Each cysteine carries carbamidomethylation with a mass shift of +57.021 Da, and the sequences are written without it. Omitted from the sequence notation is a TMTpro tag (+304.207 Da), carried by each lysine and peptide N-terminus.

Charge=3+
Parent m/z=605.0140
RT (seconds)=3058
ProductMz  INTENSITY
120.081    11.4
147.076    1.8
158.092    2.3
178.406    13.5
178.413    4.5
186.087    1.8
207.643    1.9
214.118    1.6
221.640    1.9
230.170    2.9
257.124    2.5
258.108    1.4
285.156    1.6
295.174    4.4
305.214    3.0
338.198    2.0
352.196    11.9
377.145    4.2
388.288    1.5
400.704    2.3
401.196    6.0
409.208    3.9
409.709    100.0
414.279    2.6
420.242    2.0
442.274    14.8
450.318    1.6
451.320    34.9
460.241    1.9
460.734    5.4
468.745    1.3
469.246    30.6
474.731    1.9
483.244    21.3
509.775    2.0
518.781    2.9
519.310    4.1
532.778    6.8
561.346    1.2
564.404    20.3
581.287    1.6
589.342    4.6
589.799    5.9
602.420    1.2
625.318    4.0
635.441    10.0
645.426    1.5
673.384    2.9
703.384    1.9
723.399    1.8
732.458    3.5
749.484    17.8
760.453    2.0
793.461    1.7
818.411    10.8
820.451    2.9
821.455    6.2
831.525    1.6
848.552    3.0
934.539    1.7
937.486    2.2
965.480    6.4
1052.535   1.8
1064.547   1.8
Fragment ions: 451.320 is y1 +K; 564.404 is y2 +I; 635.441 is y3 +A; 749.484 is y4 +N; 848.552 is y5 +V; 442.274 is b1 +H; 221.640 is b1^2; 589.342 is b2 +F; 295.174 is b2^2; 703.384 is b3 +N; 352.196 is b3^2; 818.411 is b4 +D; 409.709 is b4^2; 965.480 is b5 +F; 483.244 is b5^2; 1064.547 is b6 +V; 532.778 is b6^2; 589.799 is b7^2 +N; 625.318 is b8^2 +A; 732.458 is y4-NH3; 831.525 is y5-NH3; 400.704 is b4-H2O^2; 401.196 is b4-NH3^2; 474.731 is b5-NH3^2; 581.287 is b7-NH3^2; 414.279 is a1; 561.346 is a2; 937.486 is a5; 158.092 is NA-CO internal; 186.087 is NA internal; 214.118 is VN internal; 285.156 is VNA internal; 377.145 is FND internal; 120.081 is imm. F; 305.214 is whole tag
Peptide: HFNDFVNAIK [0.99]
Modifications: only the fixed ones
Calculated monoisotopic mass: 1812.0179 Da
Precursor mass error: +1.2 ppm
Matched intensity: 75%
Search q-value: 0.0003
Protein match: Rho GTPase-activating protein 12 (ARHGAP12, Q8IWW6)
Residues: 746-755
Protein's organism: Homo sapiens
Cleavage: one end was not made by the enzyme
Residues the ladder does not order: none

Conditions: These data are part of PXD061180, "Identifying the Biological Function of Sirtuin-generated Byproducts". This one is from Homo sapiens. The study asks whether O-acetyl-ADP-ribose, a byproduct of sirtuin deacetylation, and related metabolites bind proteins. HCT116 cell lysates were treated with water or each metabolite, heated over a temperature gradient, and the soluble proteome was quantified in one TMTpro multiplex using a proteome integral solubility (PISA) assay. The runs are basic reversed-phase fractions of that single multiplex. Sample conditions: strain: HCT116; material: cell lysate; extract: soluble fraction after 48-58 °C heat gradient; multiplexed treatments: water control, O-acetyl-ADP-ribose, ADP-ribose, nicotinamide, NAD, AMP (1 mM each). The protease here was trypsin. MS2 spectra: HCD, acquired on Orbitrap Fusion Lumos.